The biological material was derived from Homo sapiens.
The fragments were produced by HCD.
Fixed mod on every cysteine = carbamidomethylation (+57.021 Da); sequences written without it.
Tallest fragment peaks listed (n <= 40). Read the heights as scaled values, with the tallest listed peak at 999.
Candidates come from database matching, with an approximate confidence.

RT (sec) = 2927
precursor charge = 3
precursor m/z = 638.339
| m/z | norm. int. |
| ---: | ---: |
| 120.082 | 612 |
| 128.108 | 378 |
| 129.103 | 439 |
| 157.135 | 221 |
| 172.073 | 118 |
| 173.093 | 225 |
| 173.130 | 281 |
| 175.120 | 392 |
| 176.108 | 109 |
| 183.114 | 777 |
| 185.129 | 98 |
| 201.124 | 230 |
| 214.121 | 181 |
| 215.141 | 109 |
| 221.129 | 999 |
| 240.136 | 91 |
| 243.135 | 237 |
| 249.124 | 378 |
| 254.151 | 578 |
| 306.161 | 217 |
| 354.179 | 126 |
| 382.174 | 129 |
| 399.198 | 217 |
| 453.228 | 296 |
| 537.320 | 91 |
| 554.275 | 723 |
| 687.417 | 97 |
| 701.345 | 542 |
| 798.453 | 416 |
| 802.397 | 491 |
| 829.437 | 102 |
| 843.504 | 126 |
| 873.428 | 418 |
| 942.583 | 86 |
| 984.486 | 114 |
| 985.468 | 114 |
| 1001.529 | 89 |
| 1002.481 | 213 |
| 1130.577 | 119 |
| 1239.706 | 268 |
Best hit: KVTALGGGNLEATFTFMR [99%]
Elemental formula: C85H137N23O25S
Protein: Odorant-binding protein 2a (OBP2A, Q9NY56)
Location: 53-70
Taxon: Homo sapiens
Observed mass: 1911.995 Da
Residues whose order the peaks leave open: K1-N9
Annotated peaks: 120.082 is immonium F | 172.073 is int. GGG | 175.120 is y1 | 306.161 is y2 | 453.228 is y3 | 554.275 is y4 | 701.345 is y5 | 798.453 is b9 | 802.397 is y6 | 873.428 is y7 | 1002.481 is y8